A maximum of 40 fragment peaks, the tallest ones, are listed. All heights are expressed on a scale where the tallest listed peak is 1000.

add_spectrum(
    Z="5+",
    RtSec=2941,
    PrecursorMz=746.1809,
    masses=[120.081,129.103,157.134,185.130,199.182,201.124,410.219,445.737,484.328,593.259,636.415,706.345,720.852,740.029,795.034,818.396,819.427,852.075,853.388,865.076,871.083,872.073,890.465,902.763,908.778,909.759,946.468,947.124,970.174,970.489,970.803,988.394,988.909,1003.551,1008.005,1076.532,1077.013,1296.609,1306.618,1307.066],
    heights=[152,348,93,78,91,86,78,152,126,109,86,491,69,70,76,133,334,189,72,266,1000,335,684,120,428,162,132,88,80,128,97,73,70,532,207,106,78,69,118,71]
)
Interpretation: KYGDEILALLGTADDHPVLHEMWHM[Oxidation]SDLFTKK, 0.50; alternatively KYGDEILALLGTADDHPVLHEM[Oxidation]WHMSDLFTKK, 0.40
Protein: Pyruvate:ferredoxin oxidoreductase (poR, Q726T1)
Identified fragments under the best match: imm F (120.081); y1-H2O (129.103); int(LA-CO) (157.134); int(LA) (185.130); b7++ (410.219); b8++ (445.737); b5 (593.259); y5 (636.415); b6 (706.345); y20+++ (818.396); b7 (819.427); y21+++ (852.075); y13++ (853.388); y22+++ (871.083); b8 (890.465); y23+++ (908.778); y24+++ (946.468); b9 (1003.551); y16++ (1008.005); y17++ (1076.532)

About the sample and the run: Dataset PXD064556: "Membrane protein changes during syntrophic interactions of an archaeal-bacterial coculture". The study's record names Nitratidesulfovibrio vulgaris str. Hildenborough and Methanococcus maripaludis S2. Sample conditions: material: whole cells; medium: CCMA medium, anaerobic, 37 °C; time: stationary phase. The protein sample was treated with trypsin for digestion. Run on Orbitrap Exploris 480, fragmented with HCD.